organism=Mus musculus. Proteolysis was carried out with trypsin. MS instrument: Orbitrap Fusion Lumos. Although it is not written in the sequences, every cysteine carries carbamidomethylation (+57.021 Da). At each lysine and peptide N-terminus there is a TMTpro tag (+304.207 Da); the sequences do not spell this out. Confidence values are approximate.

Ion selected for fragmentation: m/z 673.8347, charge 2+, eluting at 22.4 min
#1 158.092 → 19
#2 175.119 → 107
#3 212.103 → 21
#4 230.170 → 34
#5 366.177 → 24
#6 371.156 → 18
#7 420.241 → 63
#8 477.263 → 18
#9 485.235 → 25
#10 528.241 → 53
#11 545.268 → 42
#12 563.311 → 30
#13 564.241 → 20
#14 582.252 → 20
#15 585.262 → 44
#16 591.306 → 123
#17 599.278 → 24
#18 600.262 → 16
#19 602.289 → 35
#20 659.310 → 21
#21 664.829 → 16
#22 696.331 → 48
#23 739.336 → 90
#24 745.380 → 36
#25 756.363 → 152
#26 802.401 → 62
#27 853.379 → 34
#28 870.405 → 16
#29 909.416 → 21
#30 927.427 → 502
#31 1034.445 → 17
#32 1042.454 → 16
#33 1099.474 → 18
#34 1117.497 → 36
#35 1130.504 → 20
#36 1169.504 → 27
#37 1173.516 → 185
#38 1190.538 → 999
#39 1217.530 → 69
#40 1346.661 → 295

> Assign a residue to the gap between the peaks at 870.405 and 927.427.
It works out to 57.022, which fits glycine (G) (residue mass 57.021).

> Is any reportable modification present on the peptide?
No modification to report.

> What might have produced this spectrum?
DGNPGGPGSER, very high

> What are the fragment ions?
175.119,y1
545.268,y5
602.289,y6
659.310,y7
756.363,y8
870.405,y9
927.427,y10
420.241,b1
477.263,b2
591.306,b3
745.380,b5
802.401,b6
158.092,y1-NH3
528.241,y5-NH3
585.262,y6-NH3
739.336,y8-NH3
853.379,y9-NH3
909.416,y10-H2O
563.311,a3
664.829,precursor-H2O 2+
1346.661,precursor
212.103,int(NP)
366.177,int(PGGPG)
371.156,int(PGSE)

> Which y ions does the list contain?
y1, y5, y6, y7, y8, y9 and y10.

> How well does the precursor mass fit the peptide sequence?
Taking 673.8346 as the calculated m/z, the error equals +0.1 ppm.